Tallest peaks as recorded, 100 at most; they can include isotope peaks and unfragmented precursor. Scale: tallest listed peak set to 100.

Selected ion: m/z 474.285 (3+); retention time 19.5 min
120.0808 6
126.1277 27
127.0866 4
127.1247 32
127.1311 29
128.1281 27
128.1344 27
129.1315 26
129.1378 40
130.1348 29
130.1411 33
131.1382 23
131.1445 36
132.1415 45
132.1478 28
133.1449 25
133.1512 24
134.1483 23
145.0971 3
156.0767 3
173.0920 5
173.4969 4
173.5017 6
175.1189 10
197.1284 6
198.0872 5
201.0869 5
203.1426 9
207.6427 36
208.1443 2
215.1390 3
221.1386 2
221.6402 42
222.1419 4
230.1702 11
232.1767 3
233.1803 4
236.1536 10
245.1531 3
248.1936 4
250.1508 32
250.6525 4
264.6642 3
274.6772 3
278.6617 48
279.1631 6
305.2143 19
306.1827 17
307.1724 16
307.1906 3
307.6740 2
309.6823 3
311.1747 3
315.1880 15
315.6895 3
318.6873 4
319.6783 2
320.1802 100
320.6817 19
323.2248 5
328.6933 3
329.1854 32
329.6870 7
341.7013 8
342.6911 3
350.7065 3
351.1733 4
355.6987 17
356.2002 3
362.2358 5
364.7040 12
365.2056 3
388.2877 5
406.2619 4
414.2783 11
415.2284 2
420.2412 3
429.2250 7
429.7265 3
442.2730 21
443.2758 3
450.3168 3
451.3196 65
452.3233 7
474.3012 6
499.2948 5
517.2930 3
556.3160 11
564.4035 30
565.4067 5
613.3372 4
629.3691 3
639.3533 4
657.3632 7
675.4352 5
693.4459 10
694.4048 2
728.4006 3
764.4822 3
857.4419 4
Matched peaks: 451.3196 = y1 | 564.4035 = y2 | 693.4459 = y3 | 764.4822 = y4 | 442.2730 = b1 | 221.6402 = b1^2 | 499.2948 = b2 | 250.1508 = b2^2 | 556.3160 = b3 | 278.6617 = b3^2 | 657.3632 = b4 | 329.1854 = b4^2 | 728.4006 = b5 | 364.7040 = b5^2 | 857.4419 = b6 | 429.2250 = b6^2 | 675.4352 = y3-H2O | 639.3533 = b4-H2O | 320.1802 = b4-H2O^2 | 355.6987 = b5-H2O^2 | 414.2783 = a1 | 629.3691 = a4 | 145.0971 = internal-TA-CO | 173.0920 = internal-TA | 201.0869 = internal-AE | 305.2143 = cleaved tag | 126.1277 = reporter ion | 127.1247 = reporter ion | 127.1311 = reporter ion | 128.1281 = reporter ion | 128.1344 = reporter ion | 129.1315 = reporter ion | 129.1378 = reporter ion | 130.1348 = reporter ion | 130.1411 = reporter ion | 131.1382 = reporter ion | 131.1445 = reporter ion | 132.1415 = reporter ion | 132.1478 = reporter ion | 133.1449 = reporter ion | 133.1512 = reporter ion | 134.1483 = reporter ion | 222.1419 = b1^2+i | 250.6525 = b2^2+i | 279.1631 = b3^2+i | 320.6817 = b4-H2O^2+i | 329.6870 = b4^2+i | 356.2002 = b5-H2O^2+i | 365.2056 = b5^2+i | 429.7265 = b6^2+i | 443.2758 = b1+i | 452.3233 = y1+i | 565.4067 = y2+i
Interpretation: (tmtpro)-HGGTAELK(tmtpro) (99%)
PTMs: a TMTpro tag on the N-terminus and a TMTpro tag on K8 | Elemental formula: C50[13C]14H107N13[15N]4O18 | Monoisotopic mass: 1419.8331 Da | Explained intensity: 79% | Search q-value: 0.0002 | Order taken from the database: none

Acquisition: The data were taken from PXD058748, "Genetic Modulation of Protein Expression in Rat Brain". The material is from Rattus norvegicus. The sample: material: whole brain. Proteins were cut into peptides with trypsin. These are HCD spectra acquired on Orbitrap Fusion.